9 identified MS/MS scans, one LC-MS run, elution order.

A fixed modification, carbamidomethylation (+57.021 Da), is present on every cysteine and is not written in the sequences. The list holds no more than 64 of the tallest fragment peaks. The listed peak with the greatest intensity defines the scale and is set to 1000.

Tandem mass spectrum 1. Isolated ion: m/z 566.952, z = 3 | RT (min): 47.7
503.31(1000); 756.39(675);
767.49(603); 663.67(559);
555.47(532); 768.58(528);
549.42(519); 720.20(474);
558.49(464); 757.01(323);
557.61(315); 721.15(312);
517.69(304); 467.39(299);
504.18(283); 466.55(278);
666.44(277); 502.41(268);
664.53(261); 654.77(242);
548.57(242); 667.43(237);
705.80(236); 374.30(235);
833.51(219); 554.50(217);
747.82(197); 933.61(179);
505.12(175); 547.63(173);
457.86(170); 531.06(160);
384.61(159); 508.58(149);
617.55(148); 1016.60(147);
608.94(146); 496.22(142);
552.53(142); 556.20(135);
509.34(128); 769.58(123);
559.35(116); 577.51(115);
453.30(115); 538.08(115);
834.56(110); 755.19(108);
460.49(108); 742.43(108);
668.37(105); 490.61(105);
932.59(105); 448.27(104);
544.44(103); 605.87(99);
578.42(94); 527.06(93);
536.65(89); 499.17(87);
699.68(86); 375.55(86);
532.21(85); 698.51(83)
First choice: STGGAPTFNVTVTM(ox)TAK (90%)
PTMs: oxidation on M14; Precursor neutral mass: 1697.834 Da
Interpreted peaks:
b5 374.30
b6-18 453.30
b11^2 517.69
y5-18 549.42
b13^2 617.55
y12^2 663.67
y6 666.44
y7 767.49
b9 833.51
b9 M+1 834.56
b10 932.59

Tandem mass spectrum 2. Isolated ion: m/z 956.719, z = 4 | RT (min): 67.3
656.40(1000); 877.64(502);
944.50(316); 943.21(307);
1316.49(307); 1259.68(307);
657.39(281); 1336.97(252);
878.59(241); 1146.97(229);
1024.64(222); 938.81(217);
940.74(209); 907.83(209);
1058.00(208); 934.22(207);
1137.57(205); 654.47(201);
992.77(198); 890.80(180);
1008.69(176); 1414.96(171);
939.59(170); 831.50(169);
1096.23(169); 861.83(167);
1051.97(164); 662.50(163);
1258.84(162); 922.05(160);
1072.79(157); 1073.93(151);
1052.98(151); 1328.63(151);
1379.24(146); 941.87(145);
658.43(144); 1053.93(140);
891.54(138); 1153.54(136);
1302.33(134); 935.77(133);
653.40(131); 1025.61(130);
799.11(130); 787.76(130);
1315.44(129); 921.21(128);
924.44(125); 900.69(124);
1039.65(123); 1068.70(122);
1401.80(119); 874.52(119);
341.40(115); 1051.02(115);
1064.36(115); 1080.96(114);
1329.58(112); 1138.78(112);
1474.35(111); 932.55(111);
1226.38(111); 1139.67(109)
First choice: KAEEVVPPAM(ox)YQFSQYVCQQTGLEM(ox)PQLPTPPK (90%)
PTMs: oxidation on M10 and oxidation on M25; Precursor neutral mass: 3822.847 Da
Interpreted peaks:
y3 341.40
b6 656.40
b6 M+1 657.39
y12^2 662.50
y8 877.64
y8 M+1 878.59
y16^2 921.21
b16-18^2 934.22
b16^2 943.21
b17^2 992.77
y9 1024.64
y9 M+1 1025.61
y18^2 1051.97
b10 1068.70
b18^2 1072.79
y10 1153.54
b25^2 1474.35

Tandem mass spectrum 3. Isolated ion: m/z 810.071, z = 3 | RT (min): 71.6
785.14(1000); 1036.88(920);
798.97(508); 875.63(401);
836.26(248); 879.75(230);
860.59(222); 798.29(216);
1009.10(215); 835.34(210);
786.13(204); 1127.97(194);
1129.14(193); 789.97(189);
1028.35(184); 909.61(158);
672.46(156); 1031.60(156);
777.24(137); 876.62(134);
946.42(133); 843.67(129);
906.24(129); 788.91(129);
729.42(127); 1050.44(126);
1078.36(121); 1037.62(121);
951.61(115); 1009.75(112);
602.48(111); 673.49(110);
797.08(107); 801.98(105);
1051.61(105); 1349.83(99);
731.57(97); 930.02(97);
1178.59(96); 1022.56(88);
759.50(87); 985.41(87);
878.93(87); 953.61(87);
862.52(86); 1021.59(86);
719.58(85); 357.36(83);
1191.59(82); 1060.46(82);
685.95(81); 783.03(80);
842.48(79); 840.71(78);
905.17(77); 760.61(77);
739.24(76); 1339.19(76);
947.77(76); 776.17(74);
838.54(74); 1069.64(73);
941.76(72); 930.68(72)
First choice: GLWPFASTPGGGGPEAAGSEQSLVR (90%)
PTMs: none; Precursor neutral mass: 2427.191 Da
Interpreted peaks:
b3 357.36
y5 602.48
b6 672.46
y6 731.57
b7 759.50
y17-18^2 776.17
y17^2 785.14
b18-18^2 797.08
b19-18^2 840.71
b8-18 842.48
b8 860.59
y8 875.63
y8 M+1 876.62
y19^2 878.93
b20-18^2 905.17
y9 946.42
b22^2 1021.59
y22^2 1036.88
b23^2 1078.36
b24^2 1127.97

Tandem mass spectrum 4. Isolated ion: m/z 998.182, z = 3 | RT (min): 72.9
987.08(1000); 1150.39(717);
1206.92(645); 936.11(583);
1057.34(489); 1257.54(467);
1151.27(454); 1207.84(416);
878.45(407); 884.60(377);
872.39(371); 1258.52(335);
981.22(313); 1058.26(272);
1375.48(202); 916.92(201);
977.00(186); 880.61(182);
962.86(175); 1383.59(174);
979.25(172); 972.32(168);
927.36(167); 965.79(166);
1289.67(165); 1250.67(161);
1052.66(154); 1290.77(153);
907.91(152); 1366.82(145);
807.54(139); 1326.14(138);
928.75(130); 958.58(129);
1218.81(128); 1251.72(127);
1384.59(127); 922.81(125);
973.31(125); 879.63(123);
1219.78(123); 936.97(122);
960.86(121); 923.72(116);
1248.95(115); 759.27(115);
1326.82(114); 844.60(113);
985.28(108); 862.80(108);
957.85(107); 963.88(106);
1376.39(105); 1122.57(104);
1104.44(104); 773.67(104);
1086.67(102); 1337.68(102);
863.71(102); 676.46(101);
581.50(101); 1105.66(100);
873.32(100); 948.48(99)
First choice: NIDHTLWLEQPENIATCIALRPYPK (99%)
PTMs: only the fixed ones; Precursor neutral mass: 2991.524 Da
Interpreted peaks:
y13^2 759.27
y7 844.60
y15^2 872.39
b7 880.61
y16^2 936.11
y18^2 1057.34
b9 1122.57
y19^2 1150.39
y20^2 1206.92
y10 1218.81
y10 M+1 1219.78
b10 1250.67
b10 M+1 1251.72
y21^2 1257.54
y11 1289.67
y11 M+1 1290.77
b23^2 1375.48
y23^2 1383.59

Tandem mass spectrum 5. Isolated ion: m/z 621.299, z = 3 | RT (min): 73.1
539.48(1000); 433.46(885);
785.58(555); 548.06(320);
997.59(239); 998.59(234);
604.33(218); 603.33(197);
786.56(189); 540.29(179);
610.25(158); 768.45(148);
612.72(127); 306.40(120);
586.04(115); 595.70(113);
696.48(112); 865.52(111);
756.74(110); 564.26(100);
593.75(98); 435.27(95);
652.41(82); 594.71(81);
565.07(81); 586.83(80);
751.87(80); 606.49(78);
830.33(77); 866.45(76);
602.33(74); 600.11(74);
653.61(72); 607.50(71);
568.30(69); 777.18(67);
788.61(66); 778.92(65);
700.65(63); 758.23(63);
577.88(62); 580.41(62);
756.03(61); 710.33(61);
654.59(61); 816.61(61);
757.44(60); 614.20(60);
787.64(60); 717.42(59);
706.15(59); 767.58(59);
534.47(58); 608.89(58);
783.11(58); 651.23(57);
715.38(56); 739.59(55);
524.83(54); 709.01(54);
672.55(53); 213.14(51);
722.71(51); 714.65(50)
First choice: LPGM(ox)IGSLPDPFGEEMR (90%)
PTMs: oxidation on M4; Precursor neutral mass: 1860.875 Da
Interpreted peaks:
y2 306.40
y3 435.27
y9^2 539.48
b11^2 548.06
y4 564.26
y10^2 595.70
y5-18 603.33
y5-17 604.33
b7 672.55
b14^2 714.65
y6 768.45
b8 785.58
b8 M+1 786.56
y7 865.52
y7 M+1 866.45
b10 997.59

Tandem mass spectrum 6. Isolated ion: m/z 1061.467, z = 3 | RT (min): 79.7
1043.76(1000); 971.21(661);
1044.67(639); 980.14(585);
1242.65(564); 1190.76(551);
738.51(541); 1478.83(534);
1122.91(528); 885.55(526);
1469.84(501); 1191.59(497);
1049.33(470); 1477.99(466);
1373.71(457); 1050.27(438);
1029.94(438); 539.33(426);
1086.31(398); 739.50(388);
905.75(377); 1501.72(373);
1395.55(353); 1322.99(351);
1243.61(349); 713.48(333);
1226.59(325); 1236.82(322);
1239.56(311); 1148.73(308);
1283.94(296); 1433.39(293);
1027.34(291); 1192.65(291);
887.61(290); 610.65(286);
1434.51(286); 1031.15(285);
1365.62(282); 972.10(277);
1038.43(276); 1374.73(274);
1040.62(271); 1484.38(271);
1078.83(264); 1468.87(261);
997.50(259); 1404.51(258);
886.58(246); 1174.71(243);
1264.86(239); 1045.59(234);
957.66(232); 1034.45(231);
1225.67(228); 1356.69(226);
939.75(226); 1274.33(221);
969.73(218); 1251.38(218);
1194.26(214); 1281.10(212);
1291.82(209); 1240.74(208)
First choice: NNPEYSSFFGVMGASSAM(ox)VFSAM(ox)GAAYGTAK (85%) / none of these (15%)
PTMs: oxidation on M18 and oxidation on M23; Precursor neutral mass: 3181.379 Da
Interpreted peaks:
y5 539.33
y8 738.51
y9 885.55
y9 M+1 886.58
y19^2 905.75
y20^2 971.21
y11 1043.76
y11 M+1 1044.67
y22^2 1049.33
y23^2 1122.91
y12 1190.76
y12 M+1 1191.59
b11-17 1225.67
y25^2 1239.56
b11 1242.65
b11 M+1 1243.61
y26-18^2 1274.33
b26^2 1322.99
b12-17 1356.69
b12 1373.71
b12 M+1 1374.73
b27^2 1404.51
y29-18^2 1468.87
y29^2 1477.99
b14 1501.72

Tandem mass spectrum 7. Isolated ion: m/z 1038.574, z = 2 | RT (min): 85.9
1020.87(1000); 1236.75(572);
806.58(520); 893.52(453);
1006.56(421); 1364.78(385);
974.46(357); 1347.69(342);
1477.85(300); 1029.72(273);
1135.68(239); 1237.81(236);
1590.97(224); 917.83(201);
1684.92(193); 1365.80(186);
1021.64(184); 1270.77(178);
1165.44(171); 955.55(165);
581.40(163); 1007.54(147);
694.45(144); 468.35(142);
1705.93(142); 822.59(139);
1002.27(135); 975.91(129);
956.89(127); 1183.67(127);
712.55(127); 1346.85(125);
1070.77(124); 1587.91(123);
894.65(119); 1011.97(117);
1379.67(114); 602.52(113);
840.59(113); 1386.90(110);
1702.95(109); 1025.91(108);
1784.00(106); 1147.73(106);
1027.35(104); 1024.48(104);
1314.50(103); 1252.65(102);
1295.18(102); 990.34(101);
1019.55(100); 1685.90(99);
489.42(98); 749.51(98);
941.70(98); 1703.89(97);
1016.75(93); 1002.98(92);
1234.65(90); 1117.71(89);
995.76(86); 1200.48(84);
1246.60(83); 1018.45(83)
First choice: ELKDLLQTELSGFLDVQK (90%)
PTMs: none; Precursor neutral mass: 2075.133 Da
Interpreted peaks:
b4-18 468.35
y4 489.42
b5-18 581.40
y5 602.52
b6-18 694.45
b6 712.55
y6 749.51
y7 806.58
b7-18 822.59
b7 840.59
y8 893.52
y8 M+1 894.65
y16^2 917.83
b8 941.70
y17^2 974.46
y9 1006.56
y9 M+1 1007.54
precursor-18^2 1029.72
b9 1070.77
y10-18 1117.71
y10 1135.68
b10 1183.67
y11 1236.75
y11 M+1 1237.81
b11-18 1252.65
b11 1270.77
y12 1364.78
y12 M+1 1365.80
y13 1477.85
b14 1587.91
y14 1590.97
b15-18 1684.92
b15 1702.95
b15 M+1 1703.89
y15 1705.93
b16-18 1784.00

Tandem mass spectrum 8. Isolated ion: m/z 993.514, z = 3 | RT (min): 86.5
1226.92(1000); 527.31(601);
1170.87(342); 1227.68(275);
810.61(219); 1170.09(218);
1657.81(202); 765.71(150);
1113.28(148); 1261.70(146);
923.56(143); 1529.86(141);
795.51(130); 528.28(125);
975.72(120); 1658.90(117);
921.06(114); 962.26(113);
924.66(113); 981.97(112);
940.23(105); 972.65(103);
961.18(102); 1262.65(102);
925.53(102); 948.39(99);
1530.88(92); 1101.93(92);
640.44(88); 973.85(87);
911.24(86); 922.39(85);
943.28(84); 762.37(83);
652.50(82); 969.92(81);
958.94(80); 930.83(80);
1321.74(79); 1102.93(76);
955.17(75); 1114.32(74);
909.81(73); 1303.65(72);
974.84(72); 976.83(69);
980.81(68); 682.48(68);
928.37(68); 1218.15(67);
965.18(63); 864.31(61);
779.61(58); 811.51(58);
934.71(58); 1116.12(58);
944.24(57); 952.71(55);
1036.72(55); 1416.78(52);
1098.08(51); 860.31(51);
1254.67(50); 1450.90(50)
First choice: QEYVELGDQQLLLQPGDEVAIIPPISGG (90%)
PTMs: none; Precursor neutral mass: 2977.520 Da
Interpreted peaks:
y6 527.31
y6 M+1 528.28
y7 640.44
b11^2 or y14-18^2 652.50
b6 762.37
y10 923.56
b17-18^2 955.17
b21^2 1170.09
b22^2 1226.92
b11 1303.65
y14 1321.74
b12 1416.78
b13 1529.86
b13 M+1 1530.88
b14 1657.81
b14 M+1 1658.90

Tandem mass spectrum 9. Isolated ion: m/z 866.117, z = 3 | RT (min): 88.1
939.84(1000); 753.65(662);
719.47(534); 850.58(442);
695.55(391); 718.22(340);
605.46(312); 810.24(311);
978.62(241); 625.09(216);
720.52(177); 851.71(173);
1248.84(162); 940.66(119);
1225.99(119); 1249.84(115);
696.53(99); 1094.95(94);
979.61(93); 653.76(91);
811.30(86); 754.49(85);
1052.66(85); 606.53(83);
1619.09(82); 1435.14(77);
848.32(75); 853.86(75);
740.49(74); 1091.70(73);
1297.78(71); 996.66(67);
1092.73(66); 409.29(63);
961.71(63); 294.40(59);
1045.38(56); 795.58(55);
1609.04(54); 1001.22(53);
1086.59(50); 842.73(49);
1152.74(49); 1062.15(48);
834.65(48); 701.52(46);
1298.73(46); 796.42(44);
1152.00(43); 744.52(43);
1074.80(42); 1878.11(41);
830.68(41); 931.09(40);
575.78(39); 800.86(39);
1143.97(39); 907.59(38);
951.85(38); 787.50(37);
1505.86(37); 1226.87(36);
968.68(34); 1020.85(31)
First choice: IPGSINIPLDEVGEALQMNPVDFK (90%)
PTMs: none; Precursor neutral mass: 2595.329 Da
Interpreted peaks:
y2 294.40
y3 409.29
y5 605.46
y5 M+1 606.53
b12^2 625.09
b13^2 653.76
b7 695.55
b7 M+1 696.53
y6-18 701.52
b14^2 718.22
y6 719.47
y6 M+1 720.52
b15-18^2 744.52
b15^2 753.65
b16^2 810.24
y7 850.58
y7 M+1 851.71
b18^2 939.84
y17^2 951.85
y8 978.62
y8 M+1 979.61
b19^2 996.66
b20^2 1045.38
y9 1091.70
b21^2 1094.95
b23^2 1225.99
b12 1248.84
b12 M+1 1249.84
b15 1505.86
b16 1619.09
b18 1878.11

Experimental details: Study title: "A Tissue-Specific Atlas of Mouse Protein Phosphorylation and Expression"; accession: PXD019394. Taxon: Mus musculus. Sample details: run type: fraction series; material: brain; extract: whole proteome, in-gel tryptic digest; fraction: 12. Peptides were produced with trypsin as the protease. Acquired on LTQ Orbitrap with CID. Fragment masses are of low resolution, good to about 0.5 m/z.